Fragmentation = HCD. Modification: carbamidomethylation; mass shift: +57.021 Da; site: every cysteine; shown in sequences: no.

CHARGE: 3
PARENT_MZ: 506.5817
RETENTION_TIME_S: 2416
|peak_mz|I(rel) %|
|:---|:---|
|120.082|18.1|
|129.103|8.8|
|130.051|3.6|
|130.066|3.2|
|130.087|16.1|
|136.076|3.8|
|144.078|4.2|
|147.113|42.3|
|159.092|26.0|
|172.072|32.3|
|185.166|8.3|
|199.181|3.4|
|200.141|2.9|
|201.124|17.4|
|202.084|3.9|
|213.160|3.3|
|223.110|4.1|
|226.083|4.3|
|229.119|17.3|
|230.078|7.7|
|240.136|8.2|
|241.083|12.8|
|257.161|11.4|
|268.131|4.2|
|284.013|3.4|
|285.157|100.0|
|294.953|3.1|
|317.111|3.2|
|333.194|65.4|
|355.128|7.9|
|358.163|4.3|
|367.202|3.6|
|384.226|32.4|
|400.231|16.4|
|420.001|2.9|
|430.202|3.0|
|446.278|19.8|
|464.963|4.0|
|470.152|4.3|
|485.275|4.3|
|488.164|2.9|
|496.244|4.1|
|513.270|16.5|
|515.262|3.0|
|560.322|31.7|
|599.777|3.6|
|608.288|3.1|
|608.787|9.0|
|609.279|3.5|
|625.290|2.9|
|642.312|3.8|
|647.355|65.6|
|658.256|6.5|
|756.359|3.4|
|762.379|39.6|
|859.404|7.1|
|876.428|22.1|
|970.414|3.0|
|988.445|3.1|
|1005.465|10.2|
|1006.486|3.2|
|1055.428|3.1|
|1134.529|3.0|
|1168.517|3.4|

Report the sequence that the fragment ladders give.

Precursor m/z 506.5817 at 3+ works out to 1516.723 Da neutral mass.

Start at 19.018 (water plus a proton) and follow the y series from the C-terminus:
y1 147.113: +128.095 = K
y2 333.194: +186.081 = W
y3 446.278: +113.084 = L/I
y4 560.322: +114.044 = N
y5 647.355: +87.033 = S
y6 762.379: +115.024 = D
y7 876.428: +114.049 = N
y8 1005.465: +129.037 = E
Between the last y ion and the whole peptide (MH+): 512.27 = an unread stretch

Reading from the N-terminal end, the b series starts at a proton (1.007):
b2 172.072: +171.065 = possibly G + N (order not shown)
b3 285.157: +113.085 = L/I
b4 384.226: +99.069 = V
b5 513.270: +129.044 = E
b6 642.312: +129.042 = E
b7 756.359: +114.047 = N

So far the sequence reads {171.065}LVEENDSNLWK, with masses in place of the unread parts. Each L may be isoleucine.

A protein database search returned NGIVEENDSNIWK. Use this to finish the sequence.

171.065: NG, 171.064 by calculation
Peptide mass: 1516.716 Da (calculated).

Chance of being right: 99%
Explained peaks:
- 129.103: y1-H2O
- 130.087: y1-NH3
- 144.078: a2
- 147.113: y1
- 159.092: immonium W
- 172.072: b2
- 185.166: int(IV-CO)
- 201.124: int(VE-CO)
- 202.084: int(SN)
- 213.160: int(IV)
- 229.119: int(VE)
- 230.078: int(ND)
- 257.161: a3
- 268.131: b3-NH3
- 285.157: b3
- 317.111: int(NDS)
- 333.194: y2
- 358.163: int(VEE)
- 367.202: b4-NH3
- 384.226: b4
- 430.202: y7-NH3^2+
- 446.278: y3
- 485.275: a5
- 488.164: int(EEND)
- 496.244: b5-NH3
- 513.270: b5
- 560.322: y4
- 608.288: y10-H2O^2+
- 625.290: b6-NH3
- 642.312: b6
- 647.355: y5
- 756.359: b7
- 762.379: y6
- 859.404: y7-NH3
- 876.428: y7
- 988.445: y8-NH3
- 1005.465: y8
- 1055.428: b10-NH3
- 1168.517: b11-NH3